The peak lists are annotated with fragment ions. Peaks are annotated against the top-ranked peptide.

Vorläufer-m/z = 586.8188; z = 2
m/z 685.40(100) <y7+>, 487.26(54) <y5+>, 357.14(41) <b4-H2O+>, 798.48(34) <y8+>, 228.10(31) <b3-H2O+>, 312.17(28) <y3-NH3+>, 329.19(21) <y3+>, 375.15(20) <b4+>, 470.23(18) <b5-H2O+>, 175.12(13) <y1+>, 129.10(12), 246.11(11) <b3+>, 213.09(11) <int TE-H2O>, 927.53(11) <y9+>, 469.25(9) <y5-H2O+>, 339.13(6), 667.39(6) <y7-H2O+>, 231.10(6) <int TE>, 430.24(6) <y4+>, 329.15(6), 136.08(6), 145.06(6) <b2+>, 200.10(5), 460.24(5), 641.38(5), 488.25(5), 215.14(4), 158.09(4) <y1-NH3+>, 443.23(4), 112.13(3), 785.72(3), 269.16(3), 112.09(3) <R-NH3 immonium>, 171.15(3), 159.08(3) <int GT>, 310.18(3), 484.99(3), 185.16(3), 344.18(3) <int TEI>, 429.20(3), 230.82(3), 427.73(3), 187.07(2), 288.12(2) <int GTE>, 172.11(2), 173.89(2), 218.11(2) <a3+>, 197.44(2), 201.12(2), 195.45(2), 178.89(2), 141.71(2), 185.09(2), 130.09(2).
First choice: SGTEIVVGTPGR
ID confidence: 0.99
Formula: C49H85N15O18 | Monoisotopic mass: 1171.6197 Da | Precursor mass error: +2.9 ppm | Backbone bonds with an ion: 8 of 11 | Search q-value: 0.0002 | Source protein: DEAD/DEAH box helicase (TPE_2131, S5ZW85) | Location: 121-132 | Neutral mass: 1171.623 Da

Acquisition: Sample details: organism: Treponema pedis; material: cell pellet. Protease: trypsin. The instrument was Q Exactive.